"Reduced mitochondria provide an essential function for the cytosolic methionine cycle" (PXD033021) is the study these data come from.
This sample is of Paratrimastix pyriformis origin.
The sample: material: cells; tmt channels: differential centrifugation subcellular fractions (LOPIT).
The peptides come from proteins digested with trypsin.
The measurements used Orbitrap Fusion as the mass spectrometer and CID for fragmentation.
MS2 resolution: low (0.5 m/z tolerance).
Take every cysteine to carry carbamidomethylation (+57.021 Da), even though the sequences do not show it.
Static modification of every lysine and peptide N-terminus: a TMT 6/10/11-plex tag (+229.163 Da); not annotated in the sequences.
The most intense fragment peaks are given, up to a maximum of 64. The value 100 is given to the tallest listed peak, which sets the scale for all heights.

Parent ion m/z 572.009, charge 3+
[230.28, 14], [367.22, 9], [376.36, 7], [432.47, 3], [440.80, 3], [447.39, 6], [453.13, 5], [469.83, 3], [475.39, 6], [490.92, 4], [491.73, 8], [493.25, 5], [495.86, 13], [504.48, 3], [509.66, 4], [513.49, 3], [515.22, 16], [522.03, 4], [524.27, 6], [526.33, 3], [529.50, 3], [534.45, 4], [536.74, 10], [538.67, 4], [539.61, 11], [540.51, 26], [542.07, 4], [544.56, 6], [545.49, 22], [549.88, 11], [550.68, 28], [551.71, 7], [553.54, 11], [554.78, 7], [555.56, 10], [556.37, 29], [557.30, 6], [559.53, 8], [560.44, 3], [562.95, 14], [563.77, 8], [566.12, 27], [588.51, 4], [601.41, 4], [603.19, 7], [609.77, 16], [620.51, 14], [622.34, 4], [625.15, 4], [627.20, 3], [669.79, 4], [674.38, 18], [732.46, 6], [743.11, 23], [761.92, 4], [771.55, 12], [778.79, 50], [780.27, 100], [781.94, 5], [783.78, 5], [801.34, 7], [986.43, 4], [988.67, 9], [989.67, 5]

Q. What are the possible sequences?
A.
1) HEEKEQVK | firm, 99%

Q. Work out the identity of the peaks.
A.
367.22  b1
376.36  y1
475.39  y2
545.49  y5++
556.37  b5++
566.12  precursor-H2O+++
609.77  y6++
620.51  b6++
674.38  y7++
732.46  y4

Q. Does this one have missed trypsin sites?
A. After K4; 1 in total.

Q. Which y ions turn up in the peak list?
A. y1, y2, y4, y5, y6 and y7.

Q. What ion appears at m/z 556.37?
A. m/z 556.37 corresponds to b5++, i.e. the first 5 residues (HEEKE), charge 2+.